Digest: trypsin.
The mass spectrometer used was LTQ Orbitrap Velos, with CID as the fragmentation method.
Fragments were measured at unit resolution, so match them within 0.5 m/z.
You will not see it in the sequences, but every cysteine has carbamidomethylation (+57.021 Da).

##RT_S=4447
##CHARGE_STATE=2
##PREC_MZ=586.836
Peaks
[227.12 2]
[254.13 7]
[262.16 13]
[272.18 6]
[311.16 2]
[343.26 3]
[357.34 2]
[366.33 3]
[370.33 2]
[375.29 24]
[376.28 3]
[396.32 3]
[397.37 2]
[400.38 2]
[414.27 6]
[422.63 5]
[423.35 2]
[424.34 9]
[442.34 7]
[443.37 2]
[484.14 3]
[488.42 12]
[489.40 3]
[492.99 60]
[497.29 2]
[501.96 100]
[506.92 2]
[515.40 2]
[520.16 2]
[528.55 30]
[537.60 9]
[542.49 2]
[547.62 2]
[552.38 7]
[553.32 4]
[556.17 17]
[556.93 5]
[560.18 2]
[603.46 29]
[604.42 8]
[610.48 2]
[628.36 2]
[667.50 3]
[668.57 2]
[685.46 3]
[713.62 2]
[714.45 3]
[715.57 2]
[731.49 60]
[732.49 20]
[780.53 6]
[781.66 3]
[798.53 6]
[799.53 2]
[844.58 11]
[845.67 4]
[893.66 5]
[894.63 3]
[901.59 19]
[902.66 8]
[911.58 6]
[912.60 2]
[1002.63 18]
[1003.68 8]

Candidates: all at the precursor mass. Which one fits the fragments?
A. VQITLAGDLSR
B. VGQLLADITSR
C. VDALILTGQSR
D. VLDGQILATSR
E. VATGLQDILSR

Candidate E.

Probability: 99%
Explained peaks: 254.13 is b3-H2O, 262.16 is y2, 272.18 is b3, 311.16 is b4-H2O, 366.33 is y6(2+), 375.29 is y3, 376.28 is y3 13C, 424.34 is b5-H2O, 442.34 is b5, 443.37 is b5 13C, 488.42 is y4, 489.40 is y4 13C, 492.99 is y9-H2O(2+), 501.96 is y9(2+), 528.55 is y10-H2O(2+), 537.60 is y10(2+), 552.38 is b6-H2O, 603.46 is y5, 604.42 is y5 13C, 667.50 is b7-H2O, 685.46 is b7, 714.45 is y6-NH3, 731.49 is y6, 732.49 is y6 13C, 780.53 is b8-H2O, 781.66 is b8-H2O 13C, 798.53 is b8, 799.53 is b8 13C, 844.58 is y7, 845.67 is y7 13C, 893.66 is b9-H2O, 901.59 is y8, 902.66 is y8 13C, 911.58 is b9, 912.60 is b9 13C, 1002.63 is y9, 1003.68 is y9 13C